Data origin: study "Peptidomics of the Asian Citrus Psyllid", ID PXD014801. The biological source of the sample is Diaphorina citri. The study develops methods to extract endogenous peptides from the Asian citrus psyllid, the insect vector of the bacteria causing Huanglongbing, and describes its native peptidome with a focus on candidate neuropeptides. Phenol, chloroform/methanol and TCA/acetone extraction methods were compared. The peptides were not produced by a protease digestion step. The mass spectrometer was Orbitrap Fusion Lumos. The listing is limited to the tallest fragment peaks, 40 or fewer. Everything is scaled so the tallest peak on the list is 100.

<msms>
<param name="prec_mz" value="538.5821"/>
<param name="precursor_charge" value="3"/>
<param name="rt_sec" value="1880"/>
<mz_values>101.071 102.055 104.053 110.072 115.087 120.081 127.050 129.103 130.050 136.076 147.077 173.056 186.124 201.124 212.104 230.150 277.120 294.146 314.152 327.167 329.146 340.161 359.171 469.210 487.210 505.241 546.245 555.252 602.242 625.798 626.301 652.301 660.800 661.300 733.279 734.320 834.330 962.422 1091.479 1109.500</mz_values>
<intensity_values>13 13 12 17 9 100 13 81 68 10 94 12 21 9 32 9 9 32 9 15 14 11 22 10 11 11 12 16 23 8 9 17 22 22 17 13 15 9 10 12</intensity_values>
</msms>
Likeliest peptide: GDGKEDMTKFPNFQ [high]
Elemental formula: C70H104N18O24S | Monoisotopic mass: 1612.7192 Da | Precursor error: +3.3 ppm | Matched intensity: 77% | Backbone bonds with an ion: 9 of 13 | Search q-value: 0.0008 | Protein's organism: Diaphorina citri | Observed mass: 1612.724 Da
Interpreted peaks:
y1+	147.08
y2+	294.15
y4+	505.24
y5+	652.30
b2+	173.06
b5+	487.21
b6+	602.24
b7+	733.28
b8+	834.33
b9+	962.42
b10+	1109.50
b10++	555.25
b12++	660.80
b13++	734.32
y1-NH3+	130.05
y2-NH3+	277.12
b4-H2O+	340.16
b5-H2O+	469.21
b10-H2O+	1091.48
b10-H2O++	546.25
internal-GK	186.12
internal-PN	212.10
internal-TK	230.15
internal-FPN	359.17
imm(Q)	101.07
imm(E)	102.06
imm(M)	104.05
imm(F)	120.08
b12++ 13C	661.30